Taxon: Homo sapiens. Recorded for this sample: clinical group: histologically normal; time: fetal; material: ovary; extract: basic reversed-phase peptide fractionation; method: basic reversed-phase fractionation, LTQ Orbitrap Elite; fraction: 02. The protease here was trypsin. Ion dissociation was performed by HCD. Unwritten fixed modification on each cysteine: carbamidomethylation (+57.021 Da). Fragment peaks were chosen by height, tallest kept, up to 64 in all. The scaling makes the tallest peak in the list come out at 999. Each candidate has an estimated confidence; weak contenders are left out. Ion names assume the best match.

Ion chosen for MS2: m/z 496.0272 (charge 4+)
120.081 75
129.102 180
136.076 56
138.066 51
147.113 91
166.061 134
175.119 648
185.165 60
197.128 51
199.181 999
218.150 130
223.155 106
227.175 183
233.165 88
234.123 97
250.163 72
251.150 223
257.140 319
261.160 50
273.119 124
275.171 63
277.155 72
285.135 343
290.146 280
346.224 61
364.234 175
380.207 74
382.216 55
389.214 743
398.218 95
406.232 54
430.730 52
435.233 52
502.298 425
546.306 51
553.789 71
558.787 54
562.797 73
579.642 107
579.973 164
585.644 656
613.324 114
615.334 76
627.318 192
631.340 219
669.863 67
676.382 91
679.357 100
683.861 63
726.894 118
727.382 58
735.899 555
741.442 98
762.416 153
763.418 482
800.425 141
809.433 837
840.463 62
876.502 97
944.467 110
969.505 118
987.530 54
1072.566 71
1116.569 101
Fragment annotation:
175.119	y1
290.146	y2
389.214	y3
502.298	y4
631.340	y5
944.467	y8
1072.566	y9
679.357	y11++
735.899	y12++
809.433	y13++
585.644	y14+++
227.175	b2
364.234	b3
273.119	y2-NH3
613.324	y5-H2O
726.894	y12-H2O++
727.382	y12-NH3++
800.425	y13-H2O++
346.224	b3-H2O
199.181	a2
223.155	IH-CO internal
233.165	FL-CO internal
251.150	IH internal
257.140	HF-CO internal
261.160	FL internal
285.135	HF internal
398.218	IHF internal
546.306	FLER internal
120.081	imm F
Plausible peptides:
  LIHFLERKPSEELVDR [confident, 99%]
Mods: none; Mass error: +0.2 ppm; Bonds covered: 11 of 15; From protein: Sulfotransferase 1E1 (SULT1E1, P49888); Residues: 206-221; Taxon: Homo sapiens; Neutral mass: 1980.080 Da; Residues the ladder does not order: E6-R7, P9-E11